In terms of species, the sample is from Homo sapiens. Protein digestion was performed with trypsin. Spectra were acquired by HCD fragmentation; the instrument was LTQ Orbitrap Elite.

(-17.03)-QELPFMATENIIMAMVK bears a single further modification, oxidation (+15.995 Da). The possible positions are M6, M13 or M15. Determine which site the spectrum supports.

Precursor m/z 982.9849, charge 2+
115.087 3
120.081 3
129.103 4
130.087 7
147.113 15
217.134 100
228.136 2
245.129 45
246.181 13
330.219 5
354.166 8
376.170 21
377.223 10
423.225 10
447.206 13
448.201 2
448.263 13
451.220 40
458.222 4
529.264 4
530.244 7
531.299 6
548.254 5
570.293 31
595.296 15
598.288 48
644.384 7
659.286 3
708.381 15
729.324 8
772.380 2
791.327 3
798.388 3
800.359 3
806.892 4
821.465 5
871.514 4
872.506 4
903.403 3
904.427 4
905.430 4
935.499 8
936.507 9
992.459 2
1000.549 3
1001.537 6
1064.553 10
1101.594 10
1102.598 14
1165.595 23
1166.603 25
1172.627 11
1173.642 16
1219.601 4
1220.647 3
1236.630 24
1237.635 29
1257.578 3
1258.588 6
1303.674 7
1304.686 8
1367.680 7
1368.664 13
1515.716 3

The peptide is (-17.03)-QELPFMATENIIM(+15.99)AMVK; the site is M13. For y3+ at 377.223 and y4+ at 448.263, M13 gives a match and placement on M15 gives none. y6+ at 708.381, y10+ at 1165.595 and y11+ at 1236.630 can be explained by M13 but not by M6.

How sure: almost certain
Identified fragments: imm. F 120.081 | y1-H2O+ 129.103 | y1-NH3+ 130.087 | y1+ 147.113 | y2+ 246.181 | b3+ 354.166 | internal-PFM 376.170 | y3+ 377.223 | a4+ 423.225 | internal-PFMA 447.206 | y4+ 448.263 | b4+ 451.220 | internal-TENI 458.222 | y5-CH4SO+ 531.299 | internal-PFMAT 548.254 | a5+ 570.293 | y5+ 595.296 | b5+ 598.288 | y6-CH4SO+ 644.384 | y6+ 708.381 | b6+ 729.324 | b7+ 800.359 | y7+ 821.465 | y8+ 935.499 | y9-CH4SO+ 1000.549 | y9+ 1064.553 | y10-CH4SO+ 1101.594 | y10-CH4SO+ iso1 1102.598 | y10+ 1165.595 | y10+ iso1 1166.603 | y11-NH3+ 1219.601 | y11+ 1236.630 | y11+ iso1 1237.635 | b11+ 1257.578 | y12-CH4SO+ 1303.674 | y12-CH4SO+ iso1 1304.686 | y12+ 1367.680